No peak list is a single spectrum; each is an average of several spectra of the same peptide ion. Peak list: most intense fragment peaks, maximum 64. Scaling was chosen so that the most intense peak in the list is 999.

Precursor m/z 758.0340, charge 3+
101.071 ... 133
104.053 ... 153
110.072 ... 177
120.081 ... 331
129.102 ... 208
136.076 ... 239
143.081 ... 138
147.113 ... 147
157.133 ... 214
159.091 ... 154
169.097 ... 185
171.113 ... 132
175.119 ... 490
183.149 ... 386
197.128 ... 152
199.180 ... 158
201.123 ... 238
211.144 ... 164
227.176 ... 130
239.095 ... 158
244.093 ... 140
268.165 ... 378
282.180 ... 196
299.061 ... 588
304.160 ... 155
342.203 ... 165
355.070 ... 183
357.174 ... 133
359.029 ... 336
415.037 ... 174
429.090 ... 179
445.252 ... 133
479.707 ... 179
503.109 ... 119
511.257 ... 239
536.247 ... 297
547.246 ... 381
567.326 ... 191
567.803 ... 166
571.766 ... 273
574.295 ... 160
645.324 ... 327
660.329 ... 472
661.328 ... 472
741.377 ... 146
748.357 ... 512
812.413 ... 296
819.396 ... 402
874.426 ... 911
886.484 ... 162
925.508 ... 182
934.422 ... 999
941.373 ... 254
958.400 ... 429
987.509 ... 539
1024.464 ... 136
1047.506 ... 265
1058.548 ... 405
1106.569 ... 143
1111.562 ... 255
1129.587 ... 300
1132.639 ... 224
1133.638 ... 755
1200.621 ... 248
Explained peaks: y_1 at 175.12, y_2 at 304.16, y_4 at 547.25, y_5 at 660.33, y_7 at 874.43, y_8 at 987.51, y_9 at 1058.55, y_10 at 1129.59, y_11 at 1200.62, b_9-H2O at 941.37, internal GDA at 244.09, internal LNE at 357.17, imm. Q at 101.07, imm. M at 104.05
Peptide matches:
* MN(+0.98)NNLQGDAIAAAIDVLNEER - about even
* MNN(+0.98)NLQGDAIAAAIDVLNEER - less likely
* MNNN(+0.98)LQGDAIAAAIDVLNEER - less likely
These differ only in where the modification sits.

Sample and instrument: The sample under study is from Escherichia coli. The peptide ions were fragmented by HCD.